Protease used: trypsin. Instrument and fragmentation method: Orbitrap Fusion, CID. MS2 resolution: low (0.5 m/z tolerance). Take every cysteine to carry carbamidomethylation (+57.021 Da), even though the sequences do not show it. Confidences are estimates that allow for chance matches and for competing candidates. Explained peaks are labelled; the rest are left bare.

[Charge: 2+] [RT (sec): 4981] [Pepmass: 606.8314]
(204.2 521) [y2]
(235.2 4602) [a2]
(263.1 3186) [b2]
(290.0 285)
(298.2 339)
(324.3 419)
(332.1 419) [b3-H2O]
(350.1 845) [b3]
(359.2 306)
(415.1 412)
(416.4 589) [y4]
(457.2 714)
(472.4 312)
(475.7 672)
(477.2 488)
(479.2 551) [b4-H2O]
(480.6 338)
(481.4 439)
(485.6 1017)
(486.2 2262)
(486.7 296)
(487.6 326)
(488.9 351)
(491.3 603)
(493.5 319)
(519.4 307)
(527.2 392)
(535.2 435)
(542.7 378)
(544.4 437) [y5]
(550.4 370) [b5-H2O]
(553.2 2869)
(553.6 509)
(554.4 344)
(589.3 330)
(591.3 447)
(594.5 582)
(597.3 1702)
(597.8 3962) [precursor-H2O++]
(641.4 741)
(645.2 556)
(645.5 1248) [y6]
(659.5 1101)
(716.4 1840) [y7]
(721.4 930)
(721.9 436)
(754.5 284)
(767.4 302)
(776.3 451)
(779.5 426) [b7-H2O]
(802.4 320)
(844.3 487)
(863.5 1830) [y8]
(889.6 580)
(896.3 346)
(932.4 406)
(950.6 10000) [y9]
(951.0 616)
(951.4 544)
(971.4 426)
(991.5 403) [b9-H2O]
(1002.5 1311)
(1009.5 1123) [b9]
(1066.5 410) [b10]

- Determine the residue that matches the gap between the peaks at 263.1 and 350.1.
  The difference is 87.0, which corresponds to serine (S), residue mass 87.0.

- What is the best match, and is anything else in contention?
  YVSFATQVLGK
P(correct): 0.99

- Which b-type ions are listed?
  b2, b3, b9 and b10.